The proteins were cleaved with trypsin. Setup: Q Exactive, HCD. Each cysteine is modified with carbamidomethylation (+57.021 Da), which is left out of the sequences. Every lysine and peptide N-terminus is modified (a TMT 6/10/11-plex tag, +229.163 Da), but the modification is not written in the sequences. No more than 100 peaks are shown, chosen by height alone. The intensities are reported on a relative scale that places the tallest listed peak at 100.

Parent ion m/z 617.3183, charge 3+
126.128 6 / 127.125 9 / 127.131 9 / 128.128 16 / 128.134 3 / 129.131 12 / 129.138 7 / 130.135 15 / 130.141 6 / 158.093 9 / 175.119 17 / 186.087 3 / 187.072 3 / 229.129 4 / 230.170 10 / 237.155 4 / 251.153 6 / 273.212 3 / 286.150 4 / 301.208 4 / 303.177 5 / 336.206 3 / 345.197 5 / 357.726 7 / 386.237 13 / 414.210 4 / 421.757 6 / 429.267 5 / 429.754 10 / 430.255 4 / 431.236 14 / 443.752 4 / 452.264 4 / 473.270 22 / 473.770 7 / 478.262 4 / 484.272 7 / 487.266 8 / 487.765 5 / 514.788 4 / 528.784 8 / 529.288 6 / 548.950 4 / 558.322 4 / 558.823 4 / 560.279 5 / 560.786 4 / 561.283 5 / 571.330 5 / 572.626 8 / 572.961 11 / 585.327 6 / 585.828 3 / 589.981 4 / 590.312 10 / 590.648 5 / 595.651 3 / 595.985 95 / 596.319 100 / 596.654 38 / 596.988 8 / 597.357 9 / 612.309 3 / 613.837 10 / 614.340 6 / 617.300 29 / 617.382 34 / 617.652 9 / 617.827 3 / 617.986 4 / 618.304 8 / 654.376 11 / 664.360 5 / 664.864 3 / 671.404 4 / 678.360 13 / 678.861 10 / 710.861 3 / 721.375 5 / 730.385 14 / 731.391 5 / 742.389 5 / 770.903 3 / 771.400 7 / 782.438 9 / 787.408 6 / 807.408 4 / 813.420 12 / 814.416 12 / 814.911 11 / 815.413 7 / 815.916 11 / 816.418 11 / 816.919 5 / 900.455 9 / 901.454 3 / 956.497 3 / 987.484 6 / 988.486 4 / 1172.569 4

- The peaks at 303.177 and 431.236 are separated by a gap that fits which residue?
  Difference 128.059, in line with glutamine (Q) (residue mass 128.059).

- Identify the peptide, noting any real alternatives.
  DRLGQSSM[Oxidation]LGEQGAR - 99%

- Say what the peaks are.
  126.128 (tag reporter), 127.125 (tag reporter), 127.131 (tag reporter), 128.128 (tag reporter), 128.134 (tag reporter), 129.131 (tag reporter), 129.138 (tag reporter), 130.135 (tag reporter), 130.141 (tag reporter), 158.093 (y1-NH3), 175.119 (y1), 229.129 (y2-NH3), 230.170 (tag ion), 251.153 (b2 2+), 286.150 (y3-NH3), 303.177 (y3), 336.206 (b4 2+), 345.197 (b1), 414.210 (y4-NH3), 431.236 (y4), 443.752 (b6 2+), 478.262 (b7-H2O 2+), 484.272 (b2-NH3), 487.266 (b7 2+), 487.765 (b7 2+ iso1), 560.279 (y5), 595.985 (parent-CH4SO 3+), 596.319 (parent-CH4SO 3+ iso1), 596.654 (parent-CH4SO 3+ iso2), 596.988 (parent-CH4SO 3+ iso3), 597.357 (b3-NH3), 654.376 (b4-NH3), 671.404 (b4), 730.385 (y7), 731.391 (y7 iso1), 782.438 (b5-NH3), 813.420 (y8-CH4SO), 900.455 (y9-CH4SO), 901.454 (y9-CH4SO iso1), 956.497 (b7-NH3), 987.484 (y10-CH4SO), 988.486 (y10-CH4SO iso1), 1172.569 (y12-CH4SO)

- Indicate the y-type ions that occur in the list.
  y1, y3, y4, y5 and y7.